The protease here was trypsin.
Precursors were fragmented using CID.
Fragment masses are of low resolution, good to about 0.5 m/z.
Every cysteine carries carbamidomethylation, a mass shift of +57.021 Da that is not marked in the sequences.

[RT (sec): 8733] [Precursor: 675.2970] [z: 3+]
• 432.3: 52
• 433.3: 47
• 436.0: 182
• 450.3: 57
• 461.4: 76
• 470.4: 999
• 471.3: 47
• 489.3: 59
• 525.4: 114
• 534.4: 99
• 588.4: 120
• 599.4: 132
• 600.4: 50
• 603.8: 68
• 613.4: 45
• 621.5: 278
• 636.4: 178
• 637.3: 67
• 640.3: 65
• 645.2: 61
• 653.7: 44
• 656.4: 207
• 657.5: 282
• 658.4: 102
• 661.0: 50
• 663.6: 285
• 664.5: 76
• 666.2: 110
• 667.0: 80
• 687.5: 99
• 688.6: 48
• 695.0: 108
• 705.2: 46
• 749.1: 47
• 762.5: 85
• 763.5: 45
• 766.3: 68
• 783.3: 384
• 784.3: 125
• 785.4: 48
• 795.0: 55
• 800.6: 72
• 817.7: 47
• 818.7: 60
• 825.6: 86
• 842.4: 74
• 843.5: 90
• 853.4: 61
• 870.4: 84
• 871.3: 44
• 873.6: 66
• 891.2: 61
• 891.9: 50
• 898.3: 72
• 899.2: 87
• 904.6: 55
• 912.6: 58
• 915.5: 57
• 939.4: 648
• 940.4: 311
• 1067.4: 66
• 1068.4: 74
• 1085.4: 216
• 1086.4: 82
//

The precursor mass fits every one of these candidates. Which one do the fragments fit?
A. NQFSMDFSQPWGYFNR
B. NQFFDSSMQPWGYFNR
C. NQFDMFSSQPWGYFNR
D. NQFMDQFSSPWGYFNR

Answer: C (NQFDMFSSQPWGYFNR).

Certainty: very high
Annotated peaks: y7(2+) or b8-H2O(2+) = 470.4, y7 = 939.4, b6 = 783.3, y7 isotope = 940.4, y10(2+) = 621.5, b9 = 1085.4, y5 = 656.4, b5 = 636.4, y4 = 599.4, b6 isotope = 784.3, y11(2+) = 695.0, y8(2+) or b9-H2O(2+) = 534.4, b7 = 870.4, b9 isotope = 1086.4, y6 = 842.4, b6-NH3 = 766.3, b5 isotope = 637.3, b13(2+) = 795.0, y4 isotope = 600.4, b7 isotope = 871.3